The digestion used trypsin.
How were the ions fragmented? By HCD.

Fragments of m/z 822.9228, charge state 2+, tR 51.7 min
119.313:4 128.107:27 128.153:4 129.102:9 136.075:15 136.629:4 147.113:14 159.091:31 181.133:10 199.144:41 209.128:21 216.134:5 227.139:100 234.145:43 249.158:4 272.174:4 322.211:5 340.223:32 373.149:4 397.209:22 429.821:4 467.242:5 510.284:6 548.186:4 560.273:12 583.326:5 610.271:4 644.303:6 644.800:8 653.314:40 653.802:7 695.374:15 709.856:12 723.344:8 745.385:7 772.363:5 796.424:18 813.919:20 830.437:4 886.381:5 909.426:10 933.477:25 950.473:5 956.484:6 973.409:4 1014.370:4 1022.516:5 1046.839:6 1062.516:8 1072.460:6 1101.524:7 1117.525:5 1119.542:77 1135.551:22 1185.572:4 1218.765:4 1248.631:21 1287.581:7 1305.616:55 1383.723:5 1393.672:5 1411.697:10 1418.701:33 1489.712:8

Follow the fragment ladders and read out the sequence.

At charge 2+, a precursor m/z of 822.9228 gives a neutral mass of 1643.831 Da.

y ladder (C-terminus first), start = water + proton (19.018):
y1 147.113: +128.095 = K
y2 234.145: +87.032 = S
y3 397.209: +163.064 = Y
y4 510.284: +113.075 = L/I
y6 695.374: +185.090 = a gap that fits A + N, or G + Q (order open)
y7 796.424: +101.050 = T
y8 933.477: +137.053 = H
y9 1062.516: +129.039 = E
y10 1119.542: +57.026 = G
y11 1305.616: +186.074 = W
y12 1418.701: +113.085 = L/I
The whole peptide (MH+) lies 226.14 above the last y ion, matching a gap of unknown composition

b series read N-terminus first; origin at a proton (1.007):
b(n) 227.139: +226.132 = a gap of unknown composition
b(n) 340.223: +113.084 = L/I
b(n) 583.326: +243.103 = a gap that fits D + K, or D + Q, or E + N, or G + W (order open)
b(n) 950.473: +367.147 = a gap of unknown composition
b(n) 1135.551: +185.078 = a gap that fits A + N, or G + Q (order open)
b(n) 1248.631: +113.080 = L/I
b(n) 1411.697: +163.066 = Y
Mass difference, last b ion to MH+ minus H2O: 215.13 = a gap that fits K + S (order open)

Sequence with mass gaps: [gap 226.132]LWGEHT[gap 185.078]LYSK. I and L are not distinguished.

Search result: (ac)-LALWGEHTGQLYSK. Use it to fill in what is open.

(ac)-LA accounts for the 226.132 gap (calc. 226.132).
GQ accounts for the 185.078 gap (calc. 185.080).
Calculated mass 1643.831 Da; observed 1643.831 Da.

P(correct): 99%
Assignments: 147.113 = y1 | 234.145 = y2 | 397.209 = y3 | 510.284 = y4 | 695.374 = y6 | 796.424 = y7 | 933.477 = y8 | 467.242 = y8++ | 1062.516 = y9 | 1119.542 = y10 | 560.273 = y10++ | 1305.616 = y11 | 653.314 = y11++ | 1418.701 = y12 | 709.856 = y12++ | 745.385 = y13++ | 227.139 = b2 | 340.223 = b3 | 583.326 = b5 | 950.473 = b8 | 1135.551 = b10 | 1248.631 = b11 | 1411.697 = b12 | 129.102 = y1-H2O | 216.134 = y2-H2O | 1101.524 = y10-H2O | 644.303 = y11-H2O++ | 644.800 = y11-NH3++ | 209.128 = b2-H2O | 322.211 = b3-H2O | 1117.525 = b10-H2O | 1393.672 = b12-H2O | 128.107 = a1 | 199.144 = a2 | 813.919 = precursor-H2O++ | 373.149 = int. WGE | 136.075 = imm. Y | 159.091 = imm. W